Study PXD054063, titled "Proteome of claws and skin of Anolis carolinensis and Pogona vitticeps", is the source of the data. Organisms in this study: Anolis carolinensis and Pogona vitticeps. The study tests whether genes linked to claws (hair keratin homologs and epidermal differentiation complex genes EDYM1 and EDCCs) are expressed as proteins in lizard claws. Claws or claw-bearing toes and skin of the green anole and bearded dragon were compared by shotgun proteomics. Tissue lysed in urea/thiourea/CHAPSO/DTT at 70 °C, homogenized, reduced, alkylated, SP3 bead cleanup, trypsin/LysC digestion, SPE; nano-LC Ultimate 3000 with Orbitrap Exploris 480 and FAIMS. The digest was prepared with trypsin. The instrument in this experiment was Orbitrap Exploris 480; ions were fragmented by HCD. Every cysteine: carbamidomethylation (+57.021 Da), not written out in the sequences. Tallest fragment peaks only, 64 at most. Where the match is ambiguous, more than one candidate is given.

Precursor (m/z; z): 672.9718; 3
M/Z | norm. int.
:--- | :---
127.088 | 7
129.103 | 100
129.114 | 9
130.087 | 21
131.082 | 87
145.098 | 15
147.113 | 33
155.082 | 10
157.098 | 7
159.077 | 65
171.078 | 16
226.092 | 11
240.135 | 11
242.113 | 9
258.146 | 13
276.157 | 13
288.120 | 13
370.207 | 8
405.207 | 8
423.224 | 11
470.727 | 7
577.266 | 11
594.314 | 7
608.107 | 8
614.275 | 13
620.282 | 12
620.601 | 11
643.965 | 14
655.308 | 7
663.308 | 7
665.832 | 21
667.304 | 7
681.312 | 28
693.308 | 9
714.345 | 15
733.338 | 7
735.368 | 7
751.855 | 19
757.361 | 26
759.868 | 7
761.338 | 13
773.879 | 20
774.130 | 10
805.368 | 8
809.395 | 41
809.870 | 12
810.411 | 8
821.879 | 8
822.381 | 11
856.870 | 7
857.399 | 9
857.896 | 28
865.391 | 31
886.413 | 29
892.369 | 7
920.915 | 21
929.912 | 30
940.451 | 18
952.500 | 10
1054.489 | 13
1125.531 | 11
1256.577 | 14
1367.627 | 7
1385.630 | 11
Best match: SAESEKEMANMKEEFEK
Chance of being right: 99%
Modified residues: none
Formula: C83H133N21O33S2
Monoisotopic mass: 2015.8816 Da
Explained intensity: 67%
Backbone bonds with an ion: 14 of 16
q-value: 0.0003
Neutral mass: 2015.894 Da
Stretches of unproven order: S1-A2
Fragment annotation:
129.103  y1-H2O
131.082  a2
159.077  b2
809.395  y6
147.113  y1
865.391  y14++
929.912  y15++
681.312  y5
757.361  y12++
130.087  y1-NH3
920.915  y15-H2O++
940.451  y7
1256.577  y10
614.275  b6-H2O
1054.489  y8
288.120  b3
761.338  b7
276.157  y2
258.146  y2-H2O
620.282  y10-NH3++
423.224  y3
577.266  y14+++
822.381  y13++ M+1
1385.630  y11
1125.531  y9
693.308  y11++
821.879  y13++
405.207  y6++
892.369  b8
470.727  y7++
856.870  y14-NH3++
733.338  a7
663.308  y5-H2O
667.304  precursor-NH3+++